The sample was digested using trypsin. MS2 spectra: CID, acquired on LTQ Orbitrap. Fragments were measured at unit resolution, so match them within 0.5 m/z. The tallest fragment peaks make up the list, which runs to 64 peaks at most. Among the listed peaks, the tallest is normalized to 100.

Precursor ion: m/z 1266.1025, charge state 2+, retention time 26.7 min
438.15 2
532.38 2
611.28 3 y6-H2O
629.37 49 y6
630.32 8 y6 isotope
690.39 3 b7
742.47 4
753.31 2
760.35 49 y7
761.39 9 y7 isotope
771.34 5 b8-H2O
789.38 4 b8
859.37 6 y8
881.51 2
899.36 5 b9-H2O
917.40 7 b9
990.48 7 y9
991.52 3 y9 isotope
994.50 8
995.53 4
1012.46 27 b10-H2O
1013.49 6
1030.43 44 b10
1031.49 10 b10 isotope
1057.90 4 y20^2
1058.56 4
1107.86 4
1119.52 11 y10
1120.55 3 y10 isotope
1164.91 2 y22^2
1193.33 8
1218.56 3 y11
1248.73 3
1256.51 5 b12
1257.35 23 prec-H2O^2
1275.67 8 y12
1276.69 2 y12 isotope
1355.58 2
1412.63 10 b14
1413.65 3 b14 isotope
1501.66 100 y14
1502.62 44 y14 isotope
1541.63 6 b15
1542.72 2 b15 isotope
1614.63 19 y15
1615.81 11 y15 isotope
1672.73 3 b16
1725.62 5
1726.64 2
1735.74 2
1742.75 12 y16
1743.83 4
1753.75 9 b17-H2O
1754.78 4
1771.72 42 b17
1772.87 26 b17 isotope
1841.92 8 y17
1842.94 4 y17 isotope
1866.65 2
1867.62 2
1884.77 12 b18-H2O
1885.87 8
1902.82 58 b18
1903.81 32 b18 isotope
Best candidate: TTDVTGDVQLPEGVEMVMPGDNVK (99%)
Precursor mass error: -1.0 ppm
Share of listed intensity explained: 90%
Backbone bonds with an ion: 13 of 23
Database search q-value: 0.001
Observed mass: 2530.190 Da
Order not shown by the fragments: D3-V4, T5-D7, P11-E12, P19-K24